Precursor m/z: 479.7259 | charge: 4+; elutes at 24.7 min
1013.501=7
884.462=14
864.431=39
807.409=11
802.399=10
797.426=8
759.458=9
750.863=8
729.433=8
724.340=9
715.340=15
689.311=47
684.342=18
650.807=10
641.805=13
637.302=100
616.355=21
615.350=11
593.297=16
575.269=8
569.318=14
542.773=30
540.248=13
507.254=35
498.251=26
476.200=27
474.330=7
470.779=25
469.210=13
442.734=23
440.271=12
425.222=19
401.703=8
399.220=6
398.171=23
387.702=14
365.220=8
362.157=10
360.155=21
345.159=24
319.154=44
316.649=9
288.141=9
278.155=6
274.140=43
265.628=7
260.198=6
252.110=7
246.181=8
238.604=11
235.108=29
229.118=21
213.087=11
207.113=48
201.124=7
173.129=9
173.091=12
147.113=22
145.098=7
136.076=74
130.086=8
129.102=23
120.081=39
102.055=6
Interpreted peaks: 147.113 is y1 +K, 440.271 is y3 +HR, 569.318 is y4 +E, 684.342 is y5 +D, 797.426 is y6 +L, 399.220 is y6++, 884.462 is y7 +S, 442.734 is y7++, 1013.501 is y8 +E, 507.254 is y8++, 542.773 is y9++ +A, 593.297 is y10++ +T, 650.807 is y11++ +D, 724.340 is y12++ +F, 235.108 is b2 +AY, 398.171 is b3 +Y, 469.210 is b4 +A, 129.102 is y1-H2O, 130.086 is y1-NH3, 498.251 is y8-H2O++, 641.805 is y11-H2O++, 715.340 is y12-H2O++, 750.863 is y13-H2O++, 207.113 is a2, 145.098 is internal TA-CO, 173.091 is internal TA, 173.129 is internal SL-CO, 201.124 is internal SL, 229.118 is internal LD, 102.055 is immonium E, 120.081 is immonium F, 136.076 is immonium Y
Suggested sequence: AYYAFDTAESLDEHRK (prob. 0.99)
Chemical formula: C85H122N22O29
Theoretical neutral mass: 1914.8748 Da
Precursor mass error: -0.2 ppm
Matched intensity: 50%
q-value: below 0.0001
Organism: Cellulophaga lytica
Neutral mass: 1914.874 Da
Order not fixed by the main ion series: A1-Y2, H14-R15
Likely interfering peptide: SHHNVGGLPDFMK, charge 3, m/z 480.24; its peaks: 278.155 is y2, 362.157 is b3, 425.222 is y3, 476.200 is b4, 540.248 is y4, 575.269 is b5, 637.302 is y5, 689.311 is b7, 802.399 is b8, 807.409 is y7, 864.431 is y8

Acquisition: Species in the dataset: Cellulophaga lytica and Pseudosulfitobacter pseudonitzschiae. Sample conditions: material: cells from agar colonies; medium: RMAR agar (1.2% agar). Digestion enzyme: trypsin. Run on Orbitrap Exploris 480, fragmented with HCD.